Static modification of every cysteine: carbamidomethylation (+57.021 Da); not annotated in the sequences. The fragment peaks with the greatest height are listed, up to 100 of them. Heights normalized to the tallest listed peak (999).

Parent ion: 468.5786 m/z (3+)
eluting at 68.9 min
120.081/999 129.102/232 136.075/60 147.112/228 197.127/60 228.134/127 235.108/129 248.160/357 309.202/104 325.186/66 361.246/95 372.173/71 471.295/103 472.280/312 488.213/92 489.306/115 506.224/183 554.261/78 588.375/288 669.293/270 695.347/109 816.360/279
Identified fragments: 147.112 y1, 248.160 y2, 361.246 y3, 489.306 y4, 588.375 y5, 506.224 b4, 669.293 b5, 816.360 b6, 129.102 y1-H2O, 471.295 y4-H2O, 472.280 y4-NH3, 488.213 b4-H2O, 235.108 a2, 228.134 int(VQ), 554.261 int(FKDY), 120.081 Imm-F, 136.075 Imm-Y
Best candidate: DFKDYFVQITK [99%]
Modifications: none
Formula: C67H98N14O19
Backbone bonds with an ion: 7 of 10
Precursor neutral mass: 1402.714 Da

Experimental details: Experimental condition: organism: Medusavirus; material: purified virus particles; extract: whole virion proteins, tryptic digest; genome: AP018495. The proteins had been digested by trypsin. Spectra were acquired on Q Exactive Plus.